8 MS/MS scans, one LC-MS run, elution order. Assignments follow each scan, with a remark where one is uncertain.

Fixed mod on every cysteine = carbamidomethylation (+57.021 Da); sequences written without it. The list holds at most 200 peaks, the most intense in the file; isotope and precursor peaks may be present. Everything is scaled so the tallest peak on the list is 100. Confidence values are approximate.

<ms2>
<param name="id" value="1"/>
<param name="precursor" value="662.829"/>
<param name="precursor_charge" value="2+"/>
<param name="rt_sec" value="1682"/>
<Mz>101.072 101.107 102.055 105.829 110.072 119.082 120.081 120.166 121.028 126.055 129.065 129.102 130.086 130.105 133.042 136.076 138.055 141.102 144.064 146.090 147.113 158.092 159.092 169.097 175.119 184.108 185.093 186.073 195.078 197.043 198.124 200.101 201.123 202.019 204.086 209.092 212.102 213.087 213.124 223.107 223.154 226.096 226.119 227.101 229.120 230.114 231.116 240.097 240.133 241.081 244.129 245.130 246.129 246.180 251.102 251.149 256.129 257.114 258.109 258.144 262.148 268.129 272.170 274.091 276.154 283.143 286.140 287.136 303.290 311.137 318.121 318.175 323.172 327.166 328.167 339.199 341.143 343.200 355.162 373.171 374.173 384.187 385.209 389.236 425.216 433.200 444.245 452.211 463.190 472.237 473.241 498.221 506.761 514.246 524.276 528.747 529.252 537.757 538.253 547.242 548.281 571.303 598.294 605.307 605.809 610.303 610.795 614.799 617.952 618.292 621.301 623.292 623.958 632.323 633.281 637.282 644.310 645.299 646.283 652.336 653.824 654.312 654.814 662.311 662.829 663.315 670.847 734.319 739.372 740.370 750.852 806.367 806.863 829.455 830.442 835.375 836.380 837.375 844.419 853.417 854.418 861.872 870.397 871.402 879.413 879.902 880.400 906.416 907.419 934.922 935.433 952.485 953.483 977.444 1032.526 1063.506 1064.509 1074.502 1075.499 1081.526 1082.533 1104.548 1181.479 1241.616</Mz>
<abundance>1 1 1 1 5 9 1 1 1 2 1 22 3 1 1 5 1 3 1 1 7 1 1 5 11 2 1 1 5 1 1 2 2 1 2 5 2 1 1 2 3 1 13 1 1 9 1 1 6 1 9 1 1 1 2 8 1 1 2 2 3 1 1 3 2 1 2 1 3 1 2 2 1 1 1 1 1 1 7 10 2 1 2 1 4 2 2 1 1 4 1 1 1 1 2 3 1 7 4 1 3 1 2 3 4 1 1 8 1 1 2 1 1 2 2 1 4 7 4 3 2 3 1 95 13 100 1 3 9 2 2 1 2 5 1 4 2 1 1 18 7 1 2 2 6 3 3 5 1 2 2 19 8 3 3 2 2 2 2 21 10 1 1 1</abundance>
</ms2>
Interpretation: DKEVNSQVYSR
Chance of being right: 99%
Also possible: -
PTMs: none
Chemical formula: C55H89N17O21
Calculated mass: 1323.6419 Da
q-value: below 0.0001
Order not shown by the fragments: none
What each peak is: [(175.12, "y1"), (262.15, "y2"), (425.22, "y3"), (524.28, "y4"), (652.34, "y5"), (739.37, "y6"), (853.42, "y7"), (952.49, "y8"), (1081.53, "y9"), (605.31, "y10++"), (244.13, "b2"), (373.17, "b3"), (472.24, "b4"), (1063.51, "b9"), (158.09, "y1-NH3"), (226.12, "b2-H2O"), (227.10, "b2-NH3"), (355.16, "b3-H2O"), (444.25, "a4"), (653.82, "prec-H2O++"), (654.31, "prec-NH3++"), (662.83, "prec++"), (101.07, "imm Q"), (101.11, "imm K"), (102.06, "imm E"), (136.08, "imm Y"), (245.13, "b2 13C"), (374.17, "b3 13C"), (473.24, "b4 13C"), (605.81, "y10++ 13C"), (654.81, "prec-NH3++ 13C"), (740.37, "y6 13C"), (854.42, "y7 13C"), (953.48, "y8 13C"), (1064.51, "b9 13C"), (1082.53, "y9 13C")]

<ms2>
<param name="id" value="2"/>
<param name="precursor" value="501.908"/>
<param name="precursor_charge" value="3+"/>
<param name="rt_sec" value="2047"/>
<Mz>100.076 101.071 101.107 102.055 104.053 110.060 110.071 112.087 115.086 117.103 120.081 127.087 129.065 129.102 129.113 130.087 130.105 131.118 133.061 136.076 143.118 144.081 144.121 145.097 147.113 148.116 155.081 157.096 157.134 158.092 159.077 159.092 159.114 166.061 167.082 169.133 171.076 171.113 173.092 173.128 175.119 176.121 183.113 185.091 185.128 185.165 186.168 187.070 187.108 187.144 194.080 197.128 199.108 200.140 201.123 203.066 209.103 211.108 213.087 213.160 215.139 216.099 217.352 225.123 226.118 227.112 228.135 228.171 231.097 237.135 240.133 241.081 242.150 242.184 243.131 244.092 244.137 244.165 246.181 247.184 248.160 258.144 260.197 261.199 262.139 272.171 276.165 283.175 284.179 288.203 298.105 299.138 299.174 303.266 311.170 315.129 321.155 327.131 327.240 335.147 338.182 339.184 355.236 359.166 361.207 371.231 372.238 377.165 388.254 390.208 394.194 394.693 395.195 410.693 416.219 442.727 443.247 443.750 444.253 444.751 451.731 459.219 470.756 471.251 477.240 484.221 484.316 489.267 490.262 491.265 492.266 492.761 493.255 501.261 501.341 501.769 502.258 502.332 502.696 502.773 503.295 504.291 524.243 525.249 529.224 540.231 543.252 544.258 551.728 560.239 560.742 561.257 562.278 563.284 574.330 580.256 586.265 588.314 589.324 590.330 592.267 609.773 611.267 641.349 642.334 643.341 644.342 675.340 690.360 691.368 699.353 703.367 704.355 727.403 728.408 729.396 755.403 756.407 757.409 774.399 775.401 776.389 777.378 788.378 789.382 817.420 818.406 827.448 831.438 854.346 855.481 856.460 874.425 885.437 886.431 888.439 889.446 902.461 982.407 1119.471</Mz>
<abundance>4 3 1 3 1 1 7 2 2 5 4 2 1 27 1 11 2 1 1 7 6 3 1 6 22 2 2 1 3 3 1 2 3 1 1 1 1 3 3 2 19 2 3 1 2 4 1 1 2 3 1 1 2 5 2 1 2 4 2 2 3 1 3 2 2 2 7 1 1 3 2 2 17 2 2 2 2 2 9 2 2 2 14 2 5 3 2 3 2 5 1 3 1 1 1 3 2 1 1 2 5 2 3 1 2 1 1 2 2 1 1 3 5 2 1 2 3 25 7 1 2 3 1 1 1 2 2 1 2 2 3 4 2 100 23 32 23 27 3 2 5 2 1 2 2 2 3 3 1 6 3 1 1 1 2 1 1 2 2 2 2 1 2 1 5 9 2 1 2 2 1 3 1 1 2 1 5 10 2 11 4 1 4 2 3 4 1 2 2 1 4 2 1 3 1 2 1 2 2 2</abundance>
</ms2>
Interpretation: ATIVHQDQAYDDK
Chance of being right: 99%
Also possible: -
PTMs: none
Chemical formula: C64H98N18O24
Calculated mass: 1502.7001 Da
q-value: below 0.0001
Order not shown by the fragments: A1-T2, D7-Q8
What each peak is: [(147.11, "y1"), (262.14, "y2"), (377.17, "y3"), (540.23, "y4"), (611.27, "y5"), (854.35, "y7"), (982.41, "y8"), (1119.47, "y9"), (560.24, "y9++"), (609.77, "y10++"), (173.09, "b2"), (129.10, "y1-H2O"), (130.09, "y1-NH3"), (551.73, "y9-NH3++"), (155.08, "b2-H2O"), (504.29, "b5-H2O"), (145.10, "a2"), (101.07, "imm Q"), (101.11, "imm K"), (110.07, "imm H"), (136.08, "imm Y"), (130.11, "y1-H2O 13C"), (148.12, "y1 13C"), (560.74, "y9++ 13C")]

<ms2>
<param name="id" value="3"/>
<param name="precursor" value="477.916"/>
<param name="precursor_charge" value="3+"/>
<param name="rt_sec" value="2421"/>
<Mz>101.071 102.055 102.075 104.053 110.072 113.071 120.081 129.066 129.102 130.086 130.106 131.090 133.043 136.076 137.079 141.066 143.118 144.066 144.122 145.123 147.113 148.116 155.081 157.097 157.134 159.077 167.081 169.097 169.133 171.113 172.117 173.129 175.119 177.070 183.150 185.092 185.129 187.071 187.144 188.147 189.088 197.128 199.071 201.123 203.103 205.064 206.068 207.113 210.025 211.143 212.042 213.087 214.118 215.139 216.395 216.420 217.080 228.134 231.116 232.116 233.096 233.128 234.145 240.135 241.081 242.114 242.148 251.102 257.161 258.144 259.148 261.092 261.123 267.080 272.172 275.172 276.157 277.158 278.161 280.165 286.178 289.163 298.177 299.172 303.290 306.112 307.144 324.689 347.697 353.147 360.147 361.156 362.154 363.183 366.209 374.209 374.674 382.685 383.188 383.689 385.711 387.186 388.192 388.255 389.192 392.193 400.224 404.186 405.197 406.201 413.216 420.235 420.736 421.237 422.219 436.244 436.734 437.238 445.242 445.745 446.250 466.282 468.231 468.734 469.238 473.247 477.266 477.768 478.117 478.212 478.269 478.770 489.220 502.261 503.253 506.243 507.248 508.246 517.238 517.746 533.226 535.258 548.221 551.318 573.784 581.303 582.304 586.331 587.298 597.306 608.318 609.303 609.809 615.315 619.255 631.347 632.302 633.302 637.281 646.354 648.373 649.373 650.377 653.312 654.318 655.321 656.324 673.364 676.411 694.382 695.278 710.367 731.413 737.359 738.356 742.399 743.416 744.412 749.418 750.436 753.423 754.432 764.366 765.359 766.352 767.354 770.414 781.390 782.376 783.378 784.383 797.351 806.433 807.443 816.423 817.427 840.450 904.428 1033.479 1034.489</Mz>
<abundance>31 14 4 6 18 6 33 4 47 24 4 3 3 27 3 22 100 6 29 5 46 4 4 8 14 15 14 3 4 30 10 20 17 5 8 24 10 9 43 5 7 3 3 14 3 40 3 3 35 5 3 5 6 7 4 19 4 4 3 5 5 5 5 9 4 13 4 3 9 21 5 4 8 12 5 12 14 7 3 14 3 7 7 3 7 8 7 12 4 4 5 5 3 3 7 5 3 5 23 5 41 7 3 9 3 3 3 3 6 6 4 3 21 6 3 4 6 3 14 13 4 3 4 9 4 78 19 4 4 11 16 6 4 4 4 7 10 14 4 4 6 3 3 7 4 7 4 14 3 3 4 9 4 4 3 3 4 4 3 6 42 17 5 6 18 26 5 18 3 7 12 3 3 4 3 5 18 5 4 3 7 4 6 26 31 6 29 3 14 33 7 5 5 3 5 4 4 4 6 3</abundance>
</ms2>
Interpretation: TLALEEEQKQDK
Chance of being right: 65%
Also possible: TLALEEEQKDQK, probability 25%
Two adjacent residues could be the other way round.
What each peak is, taking the likeliest candidate: [(147.11, "y1"), (646.35, "y5"), (904.43, "y7"), (1033.48, "y8"), (517.24, "y8++"), (573.78, "y9++"), (609.30, "y10++"), (215.14, "b2"), (286.18, "b3"), (129.10, "y1-H2O"), (130.09, "y1-NH3"), (197.13, "b2-H2O"), (187.14, "a2"), (101.07, "imm Q"), (102.06, "imm E"), (102.08, "imm Q 13C"), (130.11, "y1-H2O 13C"), (131.09, "y1-NH3 13C"), (148.12, "y1 13C"), (188.15, "a2 13C"), (609.81, "y10++ 13C"), (1034.49, "y8 13C")]

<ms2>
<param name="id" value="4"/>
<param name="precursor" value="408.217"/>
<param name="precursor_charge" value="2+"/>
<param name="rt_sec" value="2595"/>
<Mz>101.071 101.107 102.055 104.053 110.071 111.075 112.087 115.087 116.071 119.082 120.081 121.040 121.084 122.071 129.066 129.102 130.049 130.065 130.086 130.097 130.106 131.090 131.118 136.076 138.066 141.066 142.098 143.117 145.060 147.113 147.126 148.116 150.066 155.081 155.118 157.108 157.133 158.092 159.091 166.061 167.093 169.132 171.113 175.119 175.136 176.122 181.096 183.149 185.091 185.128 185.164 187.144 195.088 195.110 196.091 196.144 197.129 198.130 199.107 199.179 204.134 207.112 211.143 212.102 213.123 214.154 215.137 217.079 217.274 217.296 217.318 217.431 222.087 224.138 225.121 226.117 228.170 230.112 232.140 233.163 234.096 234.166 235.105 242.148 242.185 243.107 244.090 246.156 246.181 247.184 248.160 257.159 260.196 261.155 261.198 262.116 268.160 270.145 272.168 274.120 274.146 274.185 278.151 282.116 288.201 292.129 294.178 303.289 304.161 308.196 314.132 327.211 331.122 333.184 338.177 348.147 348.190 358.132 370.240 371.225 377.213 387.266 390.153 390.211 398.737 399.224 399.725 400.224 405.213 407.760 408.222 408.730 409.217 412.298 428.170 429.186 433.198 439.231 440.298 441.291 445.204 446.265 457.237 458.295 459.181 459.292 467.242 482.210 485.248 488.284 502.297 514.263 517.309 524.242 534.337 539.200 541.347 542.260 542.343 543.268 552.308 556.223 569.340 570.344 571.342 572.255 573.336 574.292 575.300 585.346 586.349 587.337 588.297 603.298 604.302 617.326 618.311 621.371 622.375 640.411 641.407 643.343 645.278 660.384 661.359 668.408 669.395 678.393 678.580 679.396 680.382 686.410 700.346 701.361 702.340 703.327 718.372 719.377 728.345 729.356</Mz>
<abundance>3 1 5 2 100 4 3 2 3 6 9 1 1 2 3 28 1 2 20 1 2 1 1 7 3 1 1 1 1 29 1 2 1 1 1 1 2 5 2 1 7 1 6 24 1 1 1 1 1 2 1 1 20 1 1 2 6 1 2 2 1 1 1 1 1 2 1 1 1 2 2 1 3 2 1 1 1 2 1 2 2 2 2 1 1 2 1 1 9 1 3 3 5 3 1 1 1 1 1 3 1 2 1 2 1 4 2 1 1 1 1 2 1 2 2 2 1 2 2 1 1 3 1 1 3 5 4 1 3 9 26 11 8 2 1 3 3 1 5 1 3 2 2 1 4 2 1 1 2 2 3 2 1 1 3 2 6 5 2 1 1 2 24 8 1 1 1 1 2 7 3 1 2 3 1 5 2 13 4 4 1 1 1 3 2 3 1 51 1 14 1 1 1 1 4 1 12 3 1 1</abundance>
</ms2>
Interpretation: TPDQLNK
Chance of being right: 90%
Also possible: -
PTMs: none
Chemical formula: C34H58N10O13
Calculated mass: 814.4185 Da
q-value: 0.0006
Order not shown by the fragments: T1-P2, Q4-L5
What each peak is: [(147.11, "y1"), (261.16, "y2"), (502.30, "y4"), (617.33, "y5"), (199.11, "b2"), (314.13, "b3"), (129.10, "y1-H2O"), (130.09, "y1-NH3"), (181.10, "b2-H2O"), (171.11, "a2"), (101.07, "imm Q"), (101.11, "imm K"), (131.09, "y1-NH3 13C"), (148.12, "y1 13C")]
Probable co-eluting peptide: HGSFLVR (2+, m/z 408.23): y1 175.12, b2 195.09, y2 274.19, b3 282.12, b4 429.19, y4 534.34, y5 621.37, y6 678.39

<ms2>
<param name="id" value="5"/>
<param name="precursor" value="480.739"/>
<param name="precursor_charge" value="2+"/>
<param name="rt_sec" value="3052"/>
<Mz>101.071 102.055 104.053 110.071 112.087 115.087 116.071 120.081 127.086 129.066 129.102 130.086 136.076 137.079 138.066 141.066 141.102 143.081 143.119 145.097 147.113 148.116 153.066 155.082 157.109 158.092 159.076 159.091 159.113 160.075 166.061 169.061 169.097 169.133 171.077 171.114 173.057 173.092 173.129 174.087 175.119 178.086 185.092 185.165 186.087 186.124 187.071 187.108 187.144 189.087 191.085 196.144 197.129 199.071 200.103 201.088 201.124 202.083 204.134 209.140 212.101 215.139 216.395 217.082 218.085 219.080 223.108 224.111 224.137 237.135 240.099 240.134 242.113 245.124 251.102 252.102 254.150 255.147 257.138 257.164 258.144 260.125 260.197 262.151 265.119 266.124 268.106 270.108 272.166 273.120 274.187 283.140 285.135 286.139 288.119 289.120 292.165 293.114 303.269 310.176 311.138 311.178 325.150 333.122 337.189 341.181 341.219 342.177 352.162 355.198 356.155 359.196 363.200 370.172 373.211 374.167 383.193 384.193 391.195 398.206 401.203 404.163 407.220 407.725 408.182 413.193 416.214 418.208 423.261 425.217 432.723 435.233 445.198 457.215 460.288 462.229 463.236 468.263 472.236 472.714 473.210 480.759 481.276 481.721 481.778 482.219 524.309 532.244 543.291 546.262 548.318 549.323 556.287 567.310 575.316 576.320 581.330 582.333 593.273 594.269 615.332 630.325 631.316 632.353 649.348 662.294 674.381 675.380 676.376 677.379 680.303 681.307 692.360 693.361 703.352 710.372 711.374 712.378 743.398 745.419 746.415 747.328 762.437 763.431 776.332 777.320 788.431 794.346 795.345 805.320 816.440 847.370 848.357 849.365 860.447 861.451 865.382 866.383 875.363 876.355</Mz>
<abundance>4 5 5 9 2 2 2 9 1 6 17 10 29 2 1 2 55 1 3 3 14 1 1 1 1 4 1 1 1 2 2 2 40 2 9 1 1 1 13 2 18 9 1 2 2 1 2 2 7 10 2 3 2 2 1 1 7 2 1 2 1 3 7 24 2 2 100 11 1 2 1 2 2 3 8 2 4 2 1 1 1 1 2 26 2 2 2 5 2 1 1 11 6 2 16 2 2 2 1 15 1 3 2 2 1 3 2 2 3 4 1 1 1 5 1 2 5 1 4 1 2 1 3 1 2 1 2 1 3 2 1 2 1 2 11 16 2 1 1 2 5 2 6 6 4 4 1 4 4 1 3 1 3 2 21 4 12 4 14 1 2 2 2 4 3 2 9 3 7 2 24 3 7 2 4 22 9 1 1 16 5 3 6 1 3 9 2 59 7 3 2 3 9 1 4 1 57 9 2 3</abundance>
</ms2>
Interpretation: SYEGTLYK
Chance of being right: 99%
Also possible: -
PTMs: none
Chemical formula: C44H65N9O15
Calculated mass: 959.4600 Da
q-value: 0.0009
Order not shown by the fragments: S1-Y2
What each peak is: [(147.11, "y1"), (310.18, "y2"), (423.26, "y3"), (524.31, "y4"), (581.33, "y5"), (710.37, "y6"), (251.10, "b2"), (129.10, "y1-H2O"), (130.09, "y1-NH3"), (292.17, "y2-H2O"), (692.36, "y6-H2O"), (223.11, "a2"), (401.20, "EGTL internal"), (102.06, "imm E"), (136.08, "imm Y"), (137.08, "imm Y 13C"), (148.12, "y1 13C"), (224.11, "a2 13C"), (311.18, "y2 13C"), (582.33, "y5 13C"), (693.36, "y6-H2O 13C"), (711.37, "y6 13C"), (712.38, "y6 13C2")]
Probable co-eluting peptide: TDAVDSVVR (2+, m/z 481.25): y1 175.12, b2 217.08, y2 274.19, b3 288.12, y4 460.29, y5 575.32, y6 674.38, y7 745.42, y8 860.45

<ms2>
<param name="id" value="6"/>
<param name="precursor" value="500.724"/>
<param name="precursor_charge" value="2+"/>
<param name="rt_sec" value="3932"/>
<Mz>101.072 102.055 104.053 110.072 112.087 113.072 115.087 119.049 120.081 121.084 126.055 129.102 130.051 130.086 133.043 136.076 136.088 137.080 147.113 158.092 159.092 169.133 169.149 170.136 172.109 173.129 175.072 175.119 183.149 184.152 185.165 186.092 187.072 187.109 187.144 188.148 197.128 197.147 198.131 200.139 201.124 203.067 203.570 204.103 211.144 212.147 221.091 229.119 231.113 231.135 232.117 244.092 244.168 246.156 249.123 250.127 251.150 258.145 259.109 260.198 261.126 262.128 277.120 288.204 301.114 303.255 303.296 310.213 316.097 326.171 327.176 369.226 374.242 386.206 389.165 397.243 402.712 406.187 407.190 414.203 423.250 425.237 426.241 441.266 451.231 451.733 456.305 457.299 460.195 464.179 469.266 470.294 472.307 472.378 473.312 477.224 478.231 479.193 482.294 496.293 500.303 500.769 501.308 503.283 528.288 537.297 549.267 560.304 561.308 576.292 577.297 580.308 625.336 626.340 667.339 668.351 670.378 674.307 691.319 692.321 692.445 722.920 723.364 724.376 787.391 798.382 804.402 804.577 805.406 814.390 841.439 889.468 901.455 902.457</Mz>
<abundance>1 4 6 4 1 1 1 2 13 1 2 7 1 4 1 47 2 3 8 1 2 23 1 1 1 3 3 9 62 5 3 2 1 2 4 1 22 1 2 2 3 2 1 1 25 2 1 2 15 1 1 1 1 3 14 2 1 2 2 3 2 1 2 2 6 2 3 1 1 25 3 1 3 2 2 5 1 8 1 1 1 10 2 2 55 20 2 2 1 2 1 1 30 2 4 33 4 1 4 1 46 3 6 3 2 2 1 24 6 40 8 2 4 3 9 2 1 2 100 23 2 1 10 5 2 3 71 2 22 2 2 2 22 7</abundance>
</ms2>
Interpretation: DSMSYELR
Chance of being right: 90%
Also possible: -
PTMs: none
Chemical formula: C41H65N11O16S
Calculated mass: 999.4331 Da
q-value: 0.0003
Order not shown by the fragments: D1-S2, Y5-E6
What each peak is: [(175.12, "y1"), (288.20, "y2"), (580.31, "y4"), (667.34, "y5"), (798.38, "y6"), (203.07, "b2"), (158.09, "y1-NH3"), (316.10, "b3-H2O"), (175.07, "a2"), (102.06, "imm E"), (104.05, "imm M"), (112.09, "imm R-NH3"), (136.08, "imm Y"), (137.08, "imm Y 13C")]
Probable co-eluting peptide: EFYGENIK (2+, m/z 500.24): y1 147.11, y2 260.20, b2 277.12, y3 374.24, y4 503.28, y5 560.30, y6 723.36

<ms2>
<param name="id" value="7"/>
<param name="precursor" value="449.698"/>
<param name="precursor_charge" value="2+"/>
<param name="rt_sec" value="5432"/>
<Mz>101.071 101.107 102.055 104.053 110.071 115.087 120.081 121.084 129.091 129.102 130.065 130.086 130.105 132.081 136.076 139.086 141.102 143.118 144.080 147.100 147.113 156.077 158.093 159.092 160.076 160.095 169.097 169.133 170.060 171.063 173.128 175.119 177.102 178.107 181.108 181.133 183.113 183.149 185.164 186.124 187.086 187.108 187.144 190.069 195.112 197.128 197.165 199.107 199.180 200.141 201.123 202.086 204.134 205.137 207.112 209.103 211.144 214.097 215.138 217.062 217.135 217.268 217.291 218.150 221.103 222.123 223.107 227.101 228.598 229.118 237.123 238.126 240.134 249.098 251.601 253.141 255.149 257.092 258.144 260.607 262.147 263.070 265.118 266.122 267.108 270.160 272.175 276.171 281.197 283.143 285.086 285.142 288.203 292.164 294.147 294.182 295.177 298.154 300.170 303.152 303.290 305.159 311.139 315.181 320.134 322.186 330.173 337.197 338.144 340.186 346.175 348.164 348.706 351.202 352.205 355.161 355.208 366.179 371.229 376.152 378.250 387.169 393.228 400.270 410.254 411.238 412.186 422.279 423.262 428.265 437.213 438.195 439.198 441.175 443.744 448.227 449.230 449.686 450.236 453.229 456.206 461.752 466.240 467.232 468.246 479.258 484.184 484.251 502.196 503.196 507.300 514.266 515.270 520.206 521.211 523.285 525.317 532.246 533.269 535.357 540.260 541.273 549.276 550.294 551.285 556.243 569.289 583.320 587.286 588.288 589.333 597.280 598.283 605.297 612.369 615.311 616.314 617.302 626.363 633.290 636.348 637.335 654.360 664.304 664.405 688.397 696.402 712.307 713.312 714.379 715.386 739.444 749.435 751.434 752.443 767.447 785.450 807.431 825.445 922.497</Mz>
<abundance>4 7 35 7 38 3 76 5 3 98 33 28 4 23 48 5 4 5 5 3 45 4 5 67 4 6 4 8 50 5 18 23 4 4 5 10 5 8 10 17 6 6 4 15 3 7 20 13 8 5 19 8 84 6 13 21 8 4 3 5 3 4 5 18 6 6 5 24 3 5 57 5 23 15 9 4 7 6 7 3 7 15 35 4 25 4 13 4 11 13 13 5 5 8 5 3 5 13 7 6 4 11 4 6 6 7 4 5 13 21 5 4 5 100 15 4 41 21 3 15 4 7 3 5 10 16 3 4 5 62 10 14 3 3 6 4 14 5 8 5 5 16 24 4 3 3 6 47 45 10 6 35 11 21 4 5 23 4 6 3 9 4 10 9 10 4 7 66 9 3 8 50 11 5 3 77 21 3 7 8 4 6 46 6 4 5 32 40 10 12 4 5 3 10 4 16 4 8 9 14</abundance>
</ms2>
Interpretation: WDGSMFR
Chance of being right: 90%
Also possible: -
PTMs: none
Chemical formula: C40H55N11O11S
Calculated mass: 897.3803 Da
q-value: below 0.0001
Order not shown by the fragments: none
What each peak is: [(175.12, "y1"), (322.19, "y2"), (453.23, "y3"), (540.26, "y4"), (597.28, "y5"), (712.31, "y6"), (158.09, "y1-NH3"), (305.16, "y2-NH3"), (104.05, "imm M"), (120.08, "imm F"), (159.09, "imm W"), (121.08, "imm F 13C"), (160.10, "imm W 13C"), (598.28, "y5 13C"), (713.31, "y6 13C")]
Probable co-eluting peptide: KWLPELVEHAK (3+, m/z 450.59): y1 147.11, y2 218.15, b2 315.18, y3 355.21, b3 428.27, y4 484.25, b4 525.32, y5 583.32, b5 654.36, y6 696.40, b6 767.45, y7 825.45, y8 922.50

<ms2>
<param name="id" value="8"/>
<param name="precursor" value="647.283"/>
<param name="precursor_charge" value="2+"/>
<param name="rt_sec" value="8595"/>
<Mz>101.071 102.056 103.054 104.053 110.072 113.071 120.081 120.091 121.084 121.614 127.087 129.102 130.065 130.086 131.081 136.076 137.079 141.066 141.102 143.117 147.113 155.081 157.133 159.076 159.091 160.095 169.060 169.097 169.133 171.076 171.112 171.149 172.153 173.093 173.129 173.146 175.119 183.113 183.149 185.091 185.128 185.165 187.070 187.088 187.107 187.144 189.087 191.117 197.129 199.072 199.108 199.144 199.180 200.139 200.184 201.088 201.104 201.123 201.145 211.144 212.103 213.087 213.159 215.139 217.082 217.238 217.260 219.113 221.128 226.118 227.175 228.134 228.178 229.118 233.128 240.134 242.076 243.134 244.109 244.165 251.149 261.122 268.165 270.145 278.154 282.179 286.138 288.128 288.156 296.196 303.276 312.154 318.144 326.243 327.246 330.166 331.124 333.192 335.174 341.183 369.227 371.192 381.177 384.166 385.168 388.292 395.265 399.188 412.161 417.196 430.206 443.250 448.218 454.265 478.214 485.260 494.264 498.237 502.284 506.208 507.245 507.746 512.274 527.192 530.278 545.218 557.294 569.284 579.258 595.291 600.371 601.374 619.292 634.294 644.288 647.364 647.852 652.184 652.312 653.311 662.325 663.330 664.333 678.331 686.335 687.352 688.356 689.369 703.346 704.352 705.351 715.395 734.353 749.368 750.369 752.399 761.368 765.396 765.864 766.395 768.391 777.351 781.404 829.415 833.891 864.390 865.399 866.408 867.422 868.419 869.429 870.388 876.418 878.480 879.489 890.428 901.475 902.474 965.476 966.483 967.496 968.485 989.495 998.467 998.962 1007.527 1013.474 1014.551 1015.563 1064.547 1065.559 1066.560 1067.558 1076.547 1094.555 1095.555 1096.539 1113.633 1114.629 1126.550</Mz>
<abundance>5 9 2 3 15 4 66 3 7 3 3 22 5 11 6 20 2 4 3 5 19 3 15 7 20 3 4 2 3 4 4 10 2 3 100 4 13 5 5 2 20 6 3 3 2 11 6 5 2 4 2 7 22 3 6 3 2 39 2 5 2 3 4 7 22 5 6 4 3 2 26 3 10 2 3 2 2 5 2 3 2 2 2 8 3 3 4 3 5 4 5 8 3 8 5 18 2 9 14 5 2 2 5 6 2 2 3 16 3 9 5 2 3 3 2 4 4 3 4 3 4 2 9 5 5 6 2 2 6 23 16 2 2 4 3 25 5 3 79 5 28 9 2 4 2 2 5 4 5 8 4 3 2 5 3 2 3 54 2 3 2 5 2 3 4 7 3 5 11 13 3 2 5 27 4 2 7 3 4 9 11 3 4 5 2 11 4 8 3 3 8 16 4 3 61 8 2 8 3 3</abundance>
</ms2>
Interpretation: EGGWDAVMDWK
Chance of being right: 90%
Also possible: -
PTMs: none
Chemical formula: C58H80N14O18S
Calculated mass: 1292.5496 Da
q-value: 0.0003
Order not shown by the fragments: E1-G2, G3-W4
What each peak is: [(147.11, "y1"), (333.19, "y2"), (448.22, "y3"), (579.26, "y4"), (678.33, "y5"), (749.37, "y6"), (864.39, "y7"), (187.07, "b2"), (129.10, "y1-H2O"), (130.09, "y1-NH3"), (430.21, "y3-H2O"), (169.06, "b2-H2O"), (412.16, "b4-H2O"), (527.19, "b5-H2O"), (102.06, "a1"), (159.08, "a2"), (104.05, "imm M"), (159.09, "imm W"), (160.10, "imm W 13C"), (750.37, "y6 13C"), (865.40, "y7 13C")]
Probable co-eluting peptide: IAVGSDADVVIWDPDKLK (3+, m/z 647.68): b2 185.13, y3 388.29, y5 600.37, y6 715.40, y7 901.48, y9 1113.63

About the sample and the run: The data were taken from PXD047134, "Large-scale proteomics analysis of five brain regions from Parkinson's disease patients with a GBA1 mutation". Sample source (organism): Homo sapiens. Recorded for this sample: material: brain tissue; clinical group: idiopathic Parkinson's disease. Proteolysis was carried out with trypsin. Which instrument and fragmentation? Q Exactive HF and HCD.